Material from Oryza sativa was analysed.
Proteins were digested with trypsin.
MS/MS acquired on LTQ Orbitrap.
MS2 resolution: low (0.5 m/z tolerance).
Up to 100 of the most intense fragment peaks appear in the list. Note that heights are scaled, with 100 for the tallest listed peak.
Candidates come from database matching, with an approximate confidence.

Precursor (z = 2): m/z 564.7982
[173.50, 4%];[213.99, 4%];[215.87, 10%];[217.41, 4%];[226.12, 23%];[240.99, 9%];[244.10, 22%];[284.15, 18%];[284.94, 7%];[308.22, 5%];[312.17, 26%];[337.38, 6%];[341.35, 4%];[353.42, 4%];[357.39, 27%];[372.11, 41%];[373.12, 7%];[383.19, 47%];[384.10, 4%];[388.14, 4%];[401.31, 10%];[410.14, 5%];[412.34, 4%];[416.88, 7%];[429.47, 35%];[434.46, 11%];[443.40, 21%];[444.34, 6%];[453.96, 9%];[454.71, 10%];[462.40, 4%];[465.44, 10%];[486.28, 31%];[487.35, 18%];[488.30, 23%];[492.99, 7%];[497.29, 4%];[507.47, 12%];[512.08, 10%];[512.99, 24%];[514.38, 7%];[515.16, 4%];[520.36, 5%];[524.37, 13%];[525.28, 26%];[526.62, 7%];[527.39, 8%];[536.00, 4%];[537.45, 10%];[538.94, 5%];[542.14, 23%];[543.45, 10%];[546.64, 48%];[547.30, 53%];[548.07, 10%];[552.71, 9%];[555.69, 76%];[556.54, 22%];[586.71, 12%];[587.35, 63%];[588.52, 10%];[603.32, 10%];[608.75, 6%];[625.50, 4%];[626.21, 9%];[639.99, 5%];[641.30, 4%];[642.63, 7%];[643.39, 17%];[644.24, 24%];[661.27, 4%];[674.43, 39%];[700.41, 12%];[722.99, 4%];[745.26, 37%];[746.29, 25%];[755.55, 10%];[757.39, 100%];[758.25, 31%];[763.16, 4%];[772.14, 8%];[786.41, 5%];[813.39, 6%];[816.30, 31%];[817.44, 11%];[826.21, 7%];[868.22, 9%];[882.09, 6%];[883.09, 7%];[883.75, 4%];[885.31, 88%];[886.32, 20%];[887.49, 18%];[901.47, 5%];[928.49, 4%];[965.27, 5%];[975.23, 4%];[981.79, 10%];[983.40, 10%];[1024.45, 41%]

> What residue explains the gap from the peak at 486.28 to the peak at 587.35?
The two peaks differ by 101.07; this matches threonine (T), residue mass 101.05.

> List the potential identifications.
NEQGITEPIK
Match confidence: confident, 99%
Also possible: none found

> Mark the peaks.
226.12 = b2-H2O, 244.10 = b2, 372.11 = b3, 373.12 = b3 isotope, 443.40 = y8^2, 486.28 = y4, 525.28 = b5-NH3, 542.14 = b5, 555.69 = precursor-H2O^2, 587.35 = y5, 588.52 = y5 isotope, 626.21 = b6-NH3, 643.39 = b6, 700.41 = y6, 757.39 = y7, 758.25 = y7 isotope, 885.31 = y8, 886.32 = y8 isotope